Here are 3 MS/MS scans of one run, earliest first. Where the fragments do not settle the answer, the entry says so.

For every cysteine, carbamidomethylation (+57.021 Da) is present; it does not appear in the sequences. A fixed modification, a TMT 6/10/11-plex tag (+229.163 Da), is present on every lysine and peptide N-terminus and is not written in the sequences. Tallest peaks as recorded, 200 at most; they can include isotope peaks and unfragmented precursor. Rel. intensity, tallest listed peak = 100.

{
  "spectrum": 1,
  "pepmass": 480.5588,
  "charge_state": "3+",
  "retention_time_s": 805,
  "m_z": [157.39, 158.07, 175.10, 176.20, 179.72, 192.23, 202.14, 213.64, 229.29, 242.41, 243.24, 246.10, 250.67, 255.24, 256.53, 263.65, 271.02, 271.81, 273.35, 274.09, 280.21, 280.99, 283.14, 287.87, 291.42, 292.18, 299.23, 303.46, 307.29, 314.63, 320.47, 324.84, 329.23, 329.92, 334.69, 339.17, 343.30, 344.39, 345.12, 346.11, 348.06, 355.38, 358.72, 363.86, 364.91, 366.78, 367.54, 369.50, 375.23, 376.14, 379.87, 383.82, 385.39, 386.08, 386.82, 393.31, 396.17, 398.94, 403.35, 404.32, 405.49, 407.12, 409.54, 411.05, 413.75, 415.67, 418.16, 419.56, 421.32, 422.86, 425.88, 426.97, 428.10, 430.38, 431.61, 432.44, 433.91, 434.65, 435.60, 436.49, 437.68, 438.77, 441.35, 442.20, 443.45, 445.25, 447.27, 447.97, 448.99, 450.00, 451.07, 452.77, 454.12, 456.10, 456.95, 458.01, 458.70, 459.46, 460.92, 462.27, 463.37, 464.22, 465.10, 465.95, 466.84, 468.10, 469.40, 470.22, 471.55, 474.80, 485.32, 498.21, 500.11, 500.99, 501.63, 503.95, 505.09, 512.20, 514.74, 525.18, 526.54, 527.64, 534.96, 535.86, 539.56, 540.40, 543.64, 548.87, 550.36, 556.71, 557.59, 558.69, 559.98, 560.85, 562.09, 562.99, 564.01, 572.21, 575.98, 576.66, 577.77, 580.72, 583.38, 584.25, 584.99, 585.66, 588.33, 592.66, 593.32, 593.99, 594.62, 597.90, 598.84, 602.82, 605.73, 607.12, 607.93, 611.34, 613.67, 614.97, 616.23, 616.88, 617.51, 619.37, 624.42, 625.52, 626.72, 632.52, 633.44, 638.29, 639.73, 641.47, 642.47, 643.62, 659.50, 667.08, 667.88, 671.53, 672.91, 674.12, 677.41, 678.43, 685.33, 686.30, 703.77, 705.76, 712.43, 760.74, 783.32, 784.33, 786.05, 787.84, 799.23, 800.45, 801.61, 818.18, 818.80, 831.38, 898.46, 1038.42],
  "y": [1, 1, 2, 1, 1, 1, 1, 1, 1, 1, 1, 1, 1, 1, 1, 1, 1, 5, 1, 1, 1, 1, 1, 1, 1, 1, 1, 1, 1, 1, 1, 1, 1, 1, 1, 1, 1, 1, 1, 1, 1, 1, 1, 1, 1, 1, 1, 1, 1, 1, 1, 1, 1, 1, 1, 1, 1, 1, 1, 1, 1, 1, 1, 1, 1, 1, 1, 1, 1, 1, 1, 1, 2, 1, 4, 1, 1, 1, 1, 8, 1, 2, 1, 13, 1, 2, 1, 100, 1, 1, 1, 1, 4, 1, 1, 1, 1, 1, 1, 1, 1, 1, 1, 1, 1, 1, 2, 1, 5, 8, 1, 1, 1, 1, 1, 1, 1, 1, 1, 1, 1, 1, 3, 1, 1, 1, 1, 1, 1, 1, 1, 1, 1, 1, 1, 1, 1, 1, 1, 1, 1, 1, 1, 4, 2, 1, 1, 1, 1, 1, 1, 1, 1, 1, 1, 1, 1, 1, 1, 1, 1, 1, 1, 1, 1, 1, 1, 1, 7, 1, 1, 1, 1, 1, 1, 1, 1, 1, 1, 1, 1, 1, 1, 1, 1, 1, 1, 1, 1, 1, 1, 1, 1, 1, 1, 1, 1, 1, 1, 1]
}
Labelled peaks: no ion series assigned
Possible sequences: no peptide assigned

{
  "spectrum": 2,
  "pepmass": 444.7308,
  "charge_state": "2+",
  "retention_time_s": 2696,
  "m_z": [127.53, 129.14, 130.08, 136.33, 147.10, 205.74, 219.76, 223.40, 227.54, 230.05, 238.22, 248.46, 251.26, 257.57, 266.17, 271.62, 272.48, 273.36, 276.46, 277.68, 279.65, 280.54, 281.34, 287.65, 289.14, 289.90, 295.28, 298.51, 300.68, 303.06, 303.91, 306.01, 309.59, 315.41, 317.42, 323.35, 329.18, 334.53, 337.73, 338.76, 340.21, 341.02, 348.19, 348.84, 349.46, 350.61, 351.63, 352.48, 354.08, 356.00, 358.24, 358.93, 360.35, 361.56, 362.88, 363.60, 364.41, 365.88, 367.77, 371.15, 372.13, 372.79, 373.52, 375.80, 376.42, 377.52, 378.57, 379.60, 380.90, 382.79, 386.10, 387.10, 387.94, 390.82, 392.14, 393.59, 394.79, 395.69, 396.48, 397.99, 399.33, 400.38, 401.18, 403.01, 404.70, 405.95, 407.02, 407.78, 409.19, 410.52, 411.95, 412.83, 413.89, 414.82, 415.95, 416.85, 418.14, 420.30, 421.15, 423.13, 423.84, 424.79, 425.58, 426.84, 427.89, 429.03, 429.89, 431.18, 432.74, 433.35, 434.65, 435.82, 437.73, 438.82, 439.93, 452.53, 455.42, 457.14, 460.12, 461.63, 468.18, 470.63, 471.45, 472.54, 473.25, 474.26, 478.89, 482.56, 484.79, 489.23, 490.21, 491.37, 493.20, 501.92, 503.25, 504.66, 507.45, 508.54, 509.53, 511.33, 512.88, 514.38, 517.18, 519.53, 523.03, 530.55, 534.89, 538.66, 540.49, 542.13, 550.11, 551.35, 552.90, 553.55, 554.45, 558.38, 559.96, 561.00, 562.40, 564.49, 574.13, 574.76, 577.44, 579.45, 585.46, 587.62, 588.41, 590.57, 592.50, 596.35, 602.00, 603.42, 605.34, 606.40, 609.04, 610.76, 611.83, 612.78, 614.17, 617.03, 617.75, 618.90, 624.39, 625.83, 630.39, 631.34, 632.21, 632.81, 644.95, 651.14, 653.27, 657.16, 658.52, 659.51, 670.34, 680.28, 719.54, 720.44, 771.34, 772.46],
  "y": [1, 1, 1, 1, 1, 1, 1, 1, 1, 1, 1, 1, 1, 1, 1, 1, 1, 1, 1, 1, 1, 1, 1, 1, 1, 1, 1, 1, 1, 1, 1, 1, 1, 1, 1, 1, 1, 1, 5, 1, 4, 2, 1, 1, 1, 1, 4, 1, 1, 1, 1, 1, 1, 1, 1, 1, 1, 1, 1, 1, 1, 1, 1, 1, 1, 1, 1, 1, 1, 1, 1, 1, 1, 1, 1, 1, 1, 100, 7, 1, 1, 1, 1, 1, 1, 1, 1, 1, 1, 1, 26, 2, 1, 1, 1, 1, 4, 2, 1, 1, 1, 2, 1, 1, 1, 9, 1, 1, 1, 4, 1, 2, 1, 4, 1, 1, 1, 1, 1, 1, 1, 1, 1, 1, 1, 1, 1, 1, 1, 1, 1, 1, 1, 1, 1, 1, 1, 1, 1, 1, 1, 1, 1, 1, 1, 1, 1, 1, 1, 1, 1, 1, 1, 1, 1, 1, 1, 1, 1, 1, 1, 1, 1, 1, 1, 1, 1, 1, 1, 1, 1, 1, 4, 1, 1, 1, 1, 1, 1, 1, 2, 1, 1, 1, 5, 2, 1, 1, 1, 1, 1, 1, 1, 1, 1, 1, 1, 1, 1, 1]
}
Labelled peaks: no ion series assigned
Possible sequences: unknown

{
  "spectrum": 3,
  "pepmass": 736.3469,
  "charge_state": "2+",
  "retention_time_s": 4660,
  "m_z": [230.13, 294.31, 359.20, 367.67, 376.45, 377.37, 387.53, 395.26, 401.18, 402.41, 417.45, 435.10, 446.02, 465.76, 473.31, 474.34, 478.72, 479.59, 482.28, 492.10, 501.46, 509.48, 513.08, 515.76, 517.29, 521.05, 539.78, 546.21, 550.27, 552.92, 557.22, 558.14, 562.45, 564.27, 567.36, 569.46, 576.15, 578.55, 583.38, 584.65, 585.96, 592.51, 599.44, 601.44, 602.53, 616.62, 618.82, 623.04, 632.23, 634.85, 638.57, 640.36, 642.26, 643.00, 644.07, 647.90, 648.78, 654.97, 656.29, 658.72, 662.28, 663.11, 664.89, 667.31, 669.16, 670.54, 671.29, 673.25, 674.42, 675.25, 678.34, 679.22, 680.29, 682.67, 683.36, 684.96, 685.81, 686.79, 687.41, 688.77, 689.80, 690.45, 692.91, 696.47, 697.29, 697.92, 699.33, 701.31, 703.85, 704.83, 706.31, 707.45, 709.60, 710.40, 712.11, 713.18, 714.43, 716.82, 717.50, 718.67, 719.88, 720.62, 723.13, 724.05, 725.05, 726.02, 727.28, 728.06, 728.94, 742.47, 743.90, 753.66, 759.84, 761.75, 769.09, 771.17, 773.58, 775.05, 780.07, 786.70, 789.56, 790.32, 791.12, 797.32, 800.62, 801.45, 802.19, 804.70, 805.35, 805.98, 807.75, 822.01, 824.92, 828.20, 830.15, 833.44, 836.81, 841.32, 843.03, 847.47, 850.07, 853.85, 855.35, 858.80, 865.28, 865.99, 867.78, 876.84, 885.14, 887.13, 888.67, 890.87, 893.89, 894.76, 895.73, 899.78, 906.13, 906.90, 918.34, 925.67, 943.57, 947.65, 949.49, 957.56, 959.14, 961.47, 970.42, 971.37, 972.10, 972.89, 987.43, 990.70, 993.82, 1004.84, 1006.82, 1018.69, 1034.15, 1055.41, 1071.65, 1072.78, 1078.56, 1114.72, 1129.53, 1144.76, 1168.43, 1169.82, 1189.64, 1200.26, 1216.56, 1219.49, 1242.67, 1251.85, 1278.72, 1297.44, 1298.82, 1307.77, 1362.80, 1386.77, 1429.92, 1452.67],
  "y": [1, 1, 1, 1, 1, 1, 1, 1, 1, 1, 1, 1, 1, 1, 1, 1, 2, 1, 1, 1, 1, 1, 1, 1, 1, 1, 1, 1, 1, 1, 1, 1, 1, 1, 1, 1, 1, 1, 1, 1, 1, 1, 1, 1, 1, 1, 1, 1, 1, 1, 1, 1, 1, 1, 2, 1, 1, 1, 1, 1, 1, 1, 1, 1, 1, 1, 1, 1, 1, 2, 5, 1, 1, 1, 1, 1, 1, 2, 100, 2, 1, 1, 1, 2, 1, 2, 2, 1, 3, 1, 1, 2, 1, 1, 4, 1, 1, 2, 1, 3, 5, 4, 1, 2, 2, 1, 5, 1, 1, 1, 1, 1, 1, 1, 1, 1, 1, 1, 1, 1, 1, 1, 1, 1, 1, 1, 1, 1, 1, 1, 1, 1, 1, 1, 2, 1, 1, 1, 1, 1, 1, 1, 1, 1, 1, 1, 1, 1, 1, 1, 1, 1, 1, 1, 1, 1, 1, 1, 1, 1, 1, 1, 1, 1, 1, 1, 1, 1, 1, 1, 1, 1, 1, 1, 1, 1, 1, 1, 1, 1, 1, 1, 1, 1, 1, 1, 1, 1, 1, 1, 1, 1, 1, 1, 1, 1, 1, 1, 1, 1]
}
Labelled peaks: no ion series assigned
Possible sequences: unassigned

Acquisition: The material is from Mus musculus. The study asks how striatal RasGRP1 contributes to L-DOPA-induced dyskinesia in a 6-hydroxydopamine lesioned mouse model of Parkinson disease. Striatum from wild type and RasGRP1 knockout mice treated with L-DOPA was analysed by TMT-labelled phosphoproteomics, with both genotypes multiplexed in each plex. Proteolytic enzyme: trypsin. MS2 spectra: CID, acquired on Orbitrap Fusion. Expect fragment mass errors of up to 0.5 m/z.